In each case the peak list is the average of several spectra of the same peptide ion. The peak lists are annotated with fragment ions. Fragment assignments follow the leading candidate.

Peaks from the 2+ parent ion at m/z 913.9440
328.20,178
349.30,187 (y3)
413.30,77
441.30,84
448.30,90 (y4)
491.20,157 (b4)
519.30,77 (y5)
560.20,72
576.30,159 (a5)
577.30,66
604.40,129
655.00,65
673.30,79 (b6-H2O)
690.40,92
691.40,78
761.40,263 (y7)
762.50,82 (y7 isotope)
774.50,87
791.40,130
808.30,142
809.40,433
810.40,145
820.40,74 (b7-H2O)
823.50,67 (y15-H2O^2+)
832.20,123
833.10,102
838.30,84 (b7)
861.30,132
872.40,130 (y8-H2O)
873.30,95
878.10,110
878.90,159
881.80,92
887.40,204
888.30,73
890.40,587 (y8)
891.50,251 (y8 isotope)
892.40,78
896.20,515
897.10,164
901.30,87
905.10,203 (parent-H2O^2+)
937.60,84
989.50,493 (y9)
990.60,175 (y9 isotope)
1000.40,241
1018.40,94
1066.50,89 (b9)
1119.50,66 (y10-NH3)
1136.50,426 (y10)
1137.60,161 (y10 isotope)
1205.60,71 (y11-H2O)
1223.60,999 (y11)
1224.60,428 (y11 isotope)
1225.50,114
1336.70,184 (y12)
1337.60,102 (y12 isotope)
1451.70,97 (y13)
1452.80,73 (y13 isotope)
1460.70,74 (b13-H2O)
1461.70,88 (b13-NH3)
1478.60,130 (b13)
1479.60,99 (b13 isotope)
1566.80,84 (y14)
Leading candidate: YPDDISFVENQAVTTK
Confidence in the match: high, 99%
Mods: none | Monoisotopic mass: 1825.8734 Da | Intensity explained: 60% | Bonds covered: 11 of 15 | Protein: Probable rRNA-processing protein ebp2 (ebp2, O13802) | Position in protein: 109-124 | Protein's organism: Schizosaccharomyces pombe

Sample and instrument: Species: Schizosaccharomyces pombe. Which fragmentation method? CID. The fragment scans are low resolution (about ±0.5 m/z).